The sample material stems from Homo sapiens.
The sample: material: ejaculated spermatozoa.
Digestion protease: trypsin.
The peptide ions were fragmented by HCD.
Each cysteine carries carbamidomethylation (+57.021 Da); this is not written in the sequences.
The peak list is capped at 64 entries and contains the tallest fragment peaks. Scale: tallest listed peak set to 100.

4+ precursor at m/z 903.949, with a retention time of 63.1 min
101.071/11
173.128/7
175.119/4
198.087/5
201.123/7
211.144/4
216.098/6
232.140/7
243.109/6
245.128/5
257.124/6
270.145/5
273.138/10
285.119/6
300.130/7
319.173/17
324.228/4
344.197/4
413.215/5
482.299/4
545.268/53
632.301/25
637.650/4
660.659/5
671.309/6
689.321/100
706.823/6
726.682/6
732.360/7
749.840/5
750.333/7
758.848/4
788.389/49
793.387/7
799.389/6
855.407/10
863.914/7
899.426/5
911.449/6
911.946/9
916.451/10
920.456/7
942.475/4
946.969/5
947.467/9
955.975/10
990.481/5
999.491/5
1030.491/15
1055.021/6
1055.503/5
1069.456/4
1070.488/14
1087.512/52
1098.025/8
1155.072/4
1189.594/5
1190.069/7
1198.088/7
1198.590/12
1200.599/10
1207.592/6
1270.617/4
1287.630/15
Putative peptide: QQCDTSHKTPFVSPLLASQSLSIGNQVGSPESGR
Match confidence: 99%
Modifications: only the fixed ones
Elemental formula: C152H246N46O54S
Calculated monoisotopic mass: 3611.7638 Da
Explained intensity: 88%
Organism: Homo sapiens
Observed mass: 3611.767 Da
Annotation: {"175.119": "y1", "232.140": "y2", "319.173": "y3", "545.268": "y5", "273.138": "y5++", "632.301": "y6", "689.321": "y7", "788.389": "y8", "916.451": "y9", "1030.491": "y10", "1087.512": "y11", "1200.599": "y12", "1287.630": "y13", "257.124": "b2", "758.848": "b13++", "863.914": "b15++", "920.456": "b16++", "955.975": "b17++", "637.650": "b17+++", "999.491": "b18++", "942.475": "b26+++", "216.098": "y4-NH3++", "671.309": "y7-H2O", "899.426": "y9-NH3", "1070.488": "y11-NH3", "706.823": "b12-NH3++", "749.840": "b13-H2O++", "750.333": "b13-NH3++", "855.407": "b15-NH3++", "911.449": "b16-H2O++", "911.946": "b16-NH3++", "946.969": "b17-H2O++", "947.467": "b17-NH3++", "990.481": "b18-H2O++", "1098.025": "b20-H2O++", "1155.072": "b21-NH3++", "1198.088": "b22-H2O++", "1198.590": "b22-NH3++", "101.071": "a1", "173.128": "int(SL-CO)", "201.123": "int(SL)", "211.144": "int(PL)", "243.109": "int(NQ)", "245.128": "int(PF)", "300.130": "int(GNQ)", "324.228": "int(PLL)", "344.197": "int(PFV)", "413.215": "int(IGNQ)", "482.299": "int(PLLAS)"}